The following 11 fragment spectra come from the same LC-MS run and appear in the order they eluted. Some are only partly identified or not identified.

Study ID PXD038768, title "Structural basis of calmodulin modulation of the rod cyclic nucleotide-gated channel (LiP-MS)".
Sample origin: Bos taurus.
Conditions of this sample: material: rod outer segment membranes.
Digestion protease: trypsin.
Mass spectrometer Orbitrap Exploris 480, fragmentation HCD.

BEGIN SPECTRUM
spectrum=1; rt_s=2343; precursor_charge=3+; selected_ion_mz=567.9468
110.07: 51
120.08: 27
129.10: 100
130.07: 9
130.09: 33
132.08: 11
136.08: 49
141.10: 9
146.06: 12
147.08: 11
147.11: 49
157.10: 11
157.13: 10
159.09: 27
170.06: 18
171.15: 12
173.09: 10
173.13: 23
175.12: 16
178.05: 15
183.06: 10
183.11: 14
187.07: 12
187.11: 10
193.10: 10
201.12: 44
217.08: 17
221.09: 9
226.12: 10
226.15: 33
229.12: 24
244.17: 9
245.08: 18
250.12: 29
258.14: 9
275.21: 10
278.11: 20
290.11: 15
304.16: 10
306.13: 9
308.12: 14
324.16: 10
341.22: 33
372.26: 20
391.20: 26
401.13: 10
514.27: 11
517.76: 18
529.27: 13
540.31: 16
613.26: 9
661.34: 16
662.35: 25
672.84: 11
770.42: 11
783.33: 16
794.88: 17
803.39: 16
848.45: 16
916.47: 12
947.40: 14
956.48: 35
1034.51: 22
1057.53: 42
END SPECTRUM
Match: IDESSLTGESDH(cam)VKK
ID confidence: more likely than not, 65%
Could also be: IDESSLTGESD(cam)HVKK - less likely, 10%
The site of the modification is ambiguous.
Assignments (best match): 110.07 (imm. H); 129.10 (y1-H2O); 130.09 (y1-NH3); 147.11 (y1); 201.12 (a2); 229.12 (b2); 275.21 (y2); 529.27 (y9^2); 672.84 (y12^2); 770.42 (y6); 794.88 (y14^2); 956.48 (y8); 1057.53 (y9)

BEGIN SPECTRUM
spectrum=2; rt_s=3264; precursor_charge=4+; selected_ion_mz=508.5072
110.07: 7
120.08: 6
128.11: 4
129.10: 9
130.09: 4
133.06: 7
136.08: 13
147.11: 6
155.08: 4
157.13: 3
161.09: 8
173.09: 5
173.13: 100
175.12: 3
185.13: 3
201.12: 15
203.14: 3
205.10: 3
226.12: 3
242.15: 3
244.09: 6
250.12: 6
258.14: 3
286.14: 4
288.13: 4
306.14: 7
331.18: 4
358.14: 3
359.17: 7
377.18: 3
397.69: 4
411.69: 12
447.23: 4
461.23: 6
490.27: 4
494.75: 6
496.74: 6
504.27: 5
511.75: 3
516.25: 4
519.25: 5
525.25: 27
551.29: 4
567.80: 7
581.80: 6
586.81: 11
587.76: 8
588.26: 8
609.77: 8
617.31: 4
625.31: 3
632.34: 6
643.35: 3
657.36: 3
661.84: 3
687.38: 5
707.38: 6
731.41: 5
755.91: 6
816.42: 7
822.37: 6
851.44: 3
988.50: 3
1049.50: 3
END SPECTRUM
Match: DQNYPGAIAIHH(cam)PNVAEK
ID confidence: more likely than not, 70%
Could also be: DQNYPGAIAIH(cam)HPNVAEK - less likely, 5%
The site of the modification is ambiguous.
Assignments (best match): 110.07 (imm. H); 129.10 (y1-H2O); 130.09 (y1-NH3); 136.08 (imm. Y); 147.11 (y1); 226.12 (int(PGA)); 242.15 (int(GAI)); 244.09 (b2); 258.14 (y2-H2O); 358.14 (b3); 494.75 (y8^2); 504.27 (y14^3); 551.29 (y9^2); 586.81 (y10^2); 643.35 (y11^2); 657.36 (y6); 707.38 (y13^2); 755.91 (y14^2); 851.44 (y7); 988.50 (y8)

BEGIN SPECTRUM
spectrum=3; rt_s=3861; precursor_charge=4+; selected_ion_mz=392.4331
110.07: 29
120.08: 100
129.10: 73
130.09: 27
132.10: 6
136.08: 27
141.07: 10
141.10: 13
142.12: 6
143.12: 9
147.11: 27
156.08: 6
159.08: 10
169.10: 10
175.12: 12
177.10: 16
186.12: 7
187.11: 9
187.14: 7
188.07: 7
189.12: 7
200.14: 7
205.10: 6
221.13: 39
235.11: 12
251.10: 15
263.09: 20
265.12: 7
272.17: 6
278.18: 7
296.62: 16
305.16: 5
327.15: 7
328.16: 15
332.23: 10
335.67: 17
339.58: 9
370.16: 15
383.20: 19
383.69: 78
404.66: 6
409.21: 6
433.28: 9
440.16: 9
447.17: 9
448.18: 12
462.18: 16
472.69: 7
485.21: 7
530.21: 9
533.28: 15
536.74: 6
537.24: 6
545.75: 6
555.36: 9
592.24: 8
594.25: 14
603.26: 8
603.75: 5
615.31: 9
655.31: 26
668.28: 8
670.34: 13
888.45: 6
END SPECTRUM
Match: LTFDSSFSPNTGKK, carrying a calcium ion in place of two protons (+37.947 Da) at an undetermined site
ID confidence: about even, 40%
Could also be: none in contention
Assignments: 120.08 (imm. F); 129.10 (y1-H2O); 130.09 (y1-NH3); 147.11 (y1); 187.14 (a2); 332.23 (y3); 433.28 (y4); 485.21 (y13^3); 594.25 (y11-H2O^2); 603.26 (y11^2); 668.28 (y12-NH3^2)

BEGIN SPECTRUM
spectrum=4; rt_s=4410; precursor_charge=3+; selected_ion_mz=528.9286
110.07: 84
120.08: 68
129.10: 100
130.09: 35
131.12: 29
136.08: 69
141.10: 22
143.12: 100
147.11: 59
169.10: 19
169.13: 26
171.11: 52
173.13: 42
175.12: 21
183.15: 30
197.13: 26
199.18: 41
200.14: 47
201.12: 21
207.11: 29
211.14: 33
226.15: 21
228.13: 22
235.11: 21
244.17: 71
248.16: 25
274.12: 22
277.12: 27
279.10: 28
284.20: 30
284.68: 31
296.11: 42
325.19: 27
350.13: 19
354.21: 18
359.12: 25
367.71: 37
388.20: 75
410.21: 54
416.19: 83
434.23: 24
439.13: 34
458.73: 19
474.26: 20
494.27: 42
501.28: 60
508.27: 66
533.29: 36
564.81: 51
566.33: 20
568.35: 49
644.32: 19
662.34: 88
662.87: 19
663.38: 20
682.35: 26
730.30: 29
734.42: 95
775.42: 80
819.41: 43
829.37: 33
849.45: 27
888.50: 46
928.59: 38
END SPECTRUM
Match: IC(cam)YDALDPAK(cam)YAK
ID confidence: about even, 40%
Could also be: none in contention
Assignments: 129.10 (y1-H2O); 130.09 (y1-NH3); 136.08 (imm. Y); 147.11 (y1); 200.14 (y2-H2O); 201.12 (y2-NH3); 274.12 (b2); 367.71 (y6^2); 566.33 (y4); 734.42 (y6); 849.45 (y7)

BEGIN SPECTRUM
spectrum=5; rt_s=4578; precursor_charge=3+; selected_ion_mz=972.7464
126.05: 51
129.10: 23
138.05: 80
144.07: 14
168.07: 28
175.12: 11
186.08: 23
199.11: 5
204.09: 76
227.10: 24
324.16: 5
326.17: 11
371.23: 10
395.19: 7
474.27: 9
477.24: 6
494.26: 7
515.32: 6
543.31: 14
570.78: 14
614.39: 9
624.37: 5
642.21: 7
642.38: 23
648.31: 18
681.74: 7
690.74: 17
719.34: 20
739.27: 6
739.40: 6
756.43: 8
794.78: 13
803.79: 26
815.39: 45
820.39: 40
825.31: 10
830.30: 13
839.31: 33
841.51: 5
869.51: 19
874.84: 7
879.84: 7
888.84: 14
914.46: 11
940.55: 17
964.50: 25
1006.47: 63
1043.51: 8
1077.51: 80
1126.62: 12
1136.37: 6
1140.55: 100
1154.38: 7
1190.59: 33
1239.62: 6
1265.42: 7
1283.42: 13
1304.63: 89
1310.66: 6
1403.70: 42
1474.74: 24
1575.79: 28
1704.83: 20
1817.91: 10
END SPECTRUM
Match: EASSGPEEEAEEPPEAVPEVPEDEAVR + a calcium ion in place of two protons (+37.947 Da) (site open)
ID confidence: about even, 40%
Could also be: none in contention
Assignments: 175.12 (y1); 474.27 (y4); 570.78 (y10^2); 815.39 (y7); 914.46 (y8); 1043.51 (y9); 1136.37 (b11-H2O); 1140.55 (y10); 1154.38 (b11); 1239.62 (y11); 1265.42 (b12-H2O); 1283.42 (b12); 1310.66 (y12)

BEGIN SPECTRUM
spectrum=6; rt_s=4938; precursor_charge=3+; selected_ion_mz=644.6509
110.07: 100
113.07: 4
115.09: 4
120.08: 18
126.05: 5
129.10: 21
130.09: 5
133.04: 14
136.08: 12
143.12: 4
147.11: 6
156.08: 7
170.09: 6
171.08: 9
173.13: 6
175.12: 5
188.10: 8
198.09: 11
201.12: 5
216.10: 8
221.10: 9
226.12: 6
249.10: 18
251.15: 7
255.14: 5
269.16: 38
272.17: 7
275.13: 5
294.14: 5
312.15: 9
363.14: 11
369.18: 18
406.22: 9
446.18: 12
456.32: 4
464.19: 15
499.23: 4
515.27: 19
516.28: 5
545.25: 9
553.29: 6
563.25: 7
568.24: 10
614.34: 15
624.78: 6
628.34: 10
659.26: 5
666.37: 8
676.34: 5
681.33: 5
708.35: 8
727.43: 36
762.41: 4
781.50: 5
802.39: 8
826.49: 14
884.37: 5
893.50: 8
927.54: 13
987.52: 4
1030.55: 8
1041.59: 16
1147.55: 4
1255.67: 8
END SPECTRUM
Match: QSLGMC(cam)PQHNILFHHL
ID confidence: almost certain, 99%
Could also be: none in contention
Modifications: carbamidomethylation on C6
Protein's organism: Bos taurus
Specificity: one end was not made by the enzyme
Assignments: 110.07 (imm. H); 120.08 (imm. F); 133.04 (imm. C(cam)); 173.13 (int(SL-CO)); 188.10 (a2); 198.09 (b2-H2O); 201.12 (int(SL)); 216.10 (b2); 226.12 (int(PQ)); 251.15 (y2-H2O); 269.16 (y2); 275.13 (int(HH)); 312.15 (b3-NH3); 369.18 (b4-NH3); 406.22 (y3); 499.23 (b5-H2O); 553.29 (y4); 568.24 (b10-H2O^2); 624.78 (b11-H2O^2); 628.34 (y10^2); 659.26 (b6-H2O); 666.37 (y5); 681.33 (b12-H2O^2); 708.35 (y11^2); 802.39 (y13^2); 884.37 (b8-H2O); 893.50 (y7); 1030.55 (y8); 1255.67 (y10)

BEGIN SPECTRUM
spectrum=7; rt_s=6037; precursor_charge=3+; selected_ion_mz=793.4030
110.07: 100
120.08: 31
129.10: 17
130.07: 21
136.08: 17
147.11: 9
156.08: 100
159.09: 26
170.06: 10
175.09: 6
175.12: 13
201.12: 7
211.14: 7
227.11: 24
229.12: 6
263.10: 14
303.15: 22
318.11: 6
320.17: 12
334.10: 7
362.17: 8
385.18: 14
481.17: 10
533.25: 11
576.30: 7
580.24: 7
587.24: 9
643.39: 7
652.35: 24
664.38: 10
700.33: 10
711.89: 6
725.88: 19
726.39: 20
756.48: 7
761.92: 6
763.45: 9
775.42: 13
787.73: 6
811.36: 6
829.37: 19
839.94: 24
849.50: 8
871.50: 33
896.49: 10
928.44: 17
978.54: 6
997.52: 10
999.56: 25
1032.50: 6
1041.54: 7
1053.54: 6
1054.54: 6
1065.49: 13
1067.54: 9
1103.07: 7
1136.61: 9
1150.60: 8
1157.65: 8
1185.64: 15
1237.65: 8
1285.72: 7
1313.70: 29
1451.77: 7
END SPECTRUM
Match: YRPLILDQWQHVELSDGTAH
ID confidence: almost certain, 99%
Could also be: none in contention
Modifications: none
Protein's organism: Bos taurus
Specificity: one end was not made by the enzyme
Assignments: 110.07 (imm. H); 136.08 (imm. Y); 156.08 (y1); 159.09 (imm. W); 201.12 (int(LS)); 211.14 (int(PL)); 227.11 (y2); 229.12 (int(LD)); 303.15 (b2-NH3); 320.17 (b2); 385.18 (y4); 533.25 (y10^2); 587.24 (y6); 643.39 (b5); 700.33 (y7); 725.88 (b11^2); 726.39 (b11^2+i); 756.48 (b6); 775.42 (b12^2); 787.73 (parent-NH3^3); 811.36 (y8-H2O); 829.37 (y8); 839.94 (b13^2); 871.50 (b7); 896.49 (b14^2); 928.44 (y9); 997.52 (b16^2); 999.56 (b8); 1065.49 (y10); 1067.54 (b18-H2O^2); 1103.07 (b19-H2O^2); 1157.65 (a9); 1185.64 (b9); 1285.72 (a10); 1313.70 (b10)

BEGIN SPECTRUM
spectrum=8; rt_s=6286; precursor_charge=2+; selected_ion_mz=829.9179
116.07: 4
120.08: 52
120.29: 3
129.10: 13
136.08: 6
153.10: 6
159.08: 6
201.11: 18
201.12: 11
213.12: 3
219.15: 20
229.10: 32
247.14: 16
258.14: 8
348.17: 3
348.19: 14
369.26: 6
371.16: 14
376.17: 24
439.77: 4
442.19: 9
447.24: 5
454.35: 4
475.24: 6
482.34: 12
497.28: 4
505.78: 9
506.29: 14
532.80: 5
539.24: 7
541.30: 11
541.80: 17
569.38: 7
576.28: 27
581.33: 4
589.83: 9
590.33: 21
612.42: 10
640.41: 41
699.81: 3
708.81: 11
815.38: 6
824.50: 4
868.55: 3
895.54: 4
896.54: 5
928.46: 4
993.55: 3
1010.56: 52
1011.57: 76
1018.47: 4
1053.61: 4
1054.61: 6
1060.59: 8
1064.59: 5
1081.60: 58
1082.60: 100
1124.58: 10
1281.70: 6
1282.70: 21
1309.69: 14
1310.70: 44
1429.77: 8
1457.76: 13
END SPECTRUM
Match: SAVYNPVIYIM(ox)MNK
ID confidence: less likely, 35%
Could also be: SAVYNPVIYIMM(ox)NK - less likely, 30%
The site of the modification is ambiguous.
Assignments (best match): 129.10 (y1-H2O); 136.08 (imm. Y); 159.08 (b2); 258.14 (b3); 475.24 (y4-CH4SO); 815.38 (y6); 928.46 (y7); 1060.59 (y9-CH4SO); 1124.58 (y9)

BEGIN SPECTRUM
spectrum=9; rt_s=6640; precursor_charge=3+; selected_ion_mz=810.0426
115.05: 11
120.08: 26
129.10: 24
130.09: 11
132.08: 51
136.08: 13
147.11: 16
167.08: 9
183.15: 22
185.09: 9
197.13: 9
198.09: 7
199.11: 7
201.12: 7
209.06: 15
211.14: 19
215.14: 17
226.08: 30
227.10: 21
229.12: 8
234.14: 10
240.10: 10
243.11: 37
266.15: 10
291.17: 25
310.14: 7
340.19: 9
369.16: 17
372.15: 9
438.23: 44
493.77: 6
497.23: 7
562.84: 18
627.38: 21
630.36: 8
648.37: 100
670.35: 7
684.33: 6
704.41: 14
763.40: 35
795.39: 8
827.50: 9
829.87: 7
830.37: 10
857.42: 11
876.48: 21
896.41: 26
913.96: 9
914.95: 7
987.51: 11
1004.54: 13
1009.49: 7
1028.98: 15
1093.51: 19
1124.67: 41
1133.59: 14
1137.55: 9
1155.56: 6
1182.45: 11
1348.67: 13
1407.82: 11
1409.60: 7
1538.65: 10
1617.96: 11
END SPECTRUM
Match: NQEDDLTETNLEQIDPIFGSK with a sodium ion in place of a proton (+21.982 Da); the site is not settled
ID confidence: highly likely, 90%
Could also be: none in contention
Protein's organism: Bos taurus
Assignments: 120.08 (imm. F); 129.10 (y1-H2O); 130.09 (y1-NH3); 147.11 (y1); 183.15 (int(PI-CO)); 197.13 (int(LT-H2O)); 201.12 (int(DL-CO)); 211.14 (int(PI)); 215.14 (int(LT)); 226.08 (b2-NH3); 229.12 (int(DL)); 234.14 (y2); 243.11 (b2); 291.17 (y3); 372.15 (b3); 438.23 (y4); 493.77 (y9-H2O^2); 630.36 (y6-H2O); 648.37 (y6); 763.40 (y7); 857.42 (y15^2); 876.48 (y8); 913.96 (y16^2); 987.51 (y9-NH3); 1004.54 (y9); 1028.98 (y18^2); 1093.51 (y19^2); 1137.55 (y10-H2O); 1155.56 (y10)

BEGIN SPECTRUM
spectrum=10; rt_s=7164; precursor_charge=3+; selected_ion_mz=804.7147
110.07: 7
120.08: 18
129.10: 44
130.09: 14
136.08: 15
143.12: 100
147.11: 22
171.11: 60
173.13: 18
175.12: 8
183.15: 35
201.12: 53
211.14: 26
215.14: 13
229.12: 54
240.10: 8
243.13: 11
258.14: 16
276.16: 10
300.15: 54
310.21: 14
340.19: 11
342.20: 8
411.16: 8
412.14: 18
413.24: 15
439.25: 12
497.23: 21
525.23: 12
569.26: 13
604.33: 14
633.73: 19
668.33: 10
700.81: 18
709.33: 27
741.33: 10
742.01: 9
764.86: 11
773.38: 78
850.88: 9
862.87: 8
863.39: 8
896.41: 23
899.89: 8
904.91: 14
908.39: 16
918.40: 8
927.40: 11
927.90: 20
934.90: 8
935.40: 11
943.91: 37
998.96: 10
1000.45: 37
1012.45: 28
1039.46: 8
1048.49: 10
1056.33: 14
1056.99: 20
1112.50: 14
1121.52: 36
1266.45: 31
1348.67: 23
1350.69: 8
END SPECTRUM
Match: AVELLADIVQNC(cam)SLEDSQIEK with a calcium ion in place of two protons (+37.947 Da) (unlocalised)
ID confidence: about even, 40%
Could also be: none in contention
Assignments: 129.10 (y1-H2O); 130.09 (y1-NH3); 143.12 (a2); 147.11 (y1); 171.11 (b2); 258.14 (y2-H2O); 276.16 (y2); 300.15 (b3); 342.20 (int(VEL)); 413.24 (b4); 604.33 (y5); 850.88 (y14^2); 908.39 (y15^2); 934.90 (y16-H2O^2); 935.40 (y16-NH3^2); 943.91 (y16^2); 1000.45 (y17^2); 1048.49 (y18-NH3^2); 1056.99 (y18^2); 1112.50 (y19-H2O^2); 1121.52 (y19^2)

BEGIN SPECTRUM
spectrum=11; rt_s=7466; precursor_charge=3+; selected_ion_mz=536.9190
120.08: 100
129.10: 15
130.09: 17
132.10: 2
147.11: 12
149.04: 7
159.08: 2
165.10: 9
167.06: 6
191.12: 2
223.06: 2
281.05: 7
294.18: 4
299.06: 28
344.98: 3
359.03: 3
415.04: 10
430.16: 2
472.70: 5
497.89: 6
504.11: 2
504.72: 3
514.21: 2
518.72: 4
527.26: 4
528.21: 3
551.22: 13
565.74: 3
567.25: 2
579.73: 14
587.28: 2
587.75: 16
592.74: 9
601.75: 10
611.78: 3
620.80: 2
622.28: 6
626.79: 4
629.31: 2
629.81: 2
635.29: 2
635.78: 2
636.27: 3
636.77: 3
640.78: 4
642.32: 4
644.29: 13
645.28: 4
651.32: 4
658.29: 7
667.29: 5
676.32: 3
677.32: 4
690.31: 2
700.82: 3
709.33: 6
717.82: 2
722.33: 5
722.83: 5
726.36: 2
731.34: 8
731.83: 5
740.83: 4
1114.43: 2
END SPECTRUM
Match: FC(cam)NGLTQIETLFK with a calcium ion in place of two protons (+37.947 Da) (unlocalised)
ID confidence: about even, 40%
Could also be: none in contention
Assignments: 120.08 (imm. F); 129.10 (y1-H2O); 130.09 (y1-NH3); 147.11 (y1); 294.18 (y2); 642.32 (y11-H2O^2); 651.32 (y11^2); 658.29 (y5-NH3); 722.33 (y12-H2O^2); 722.83 (y12-NH3^2); 731.34 (y12^2)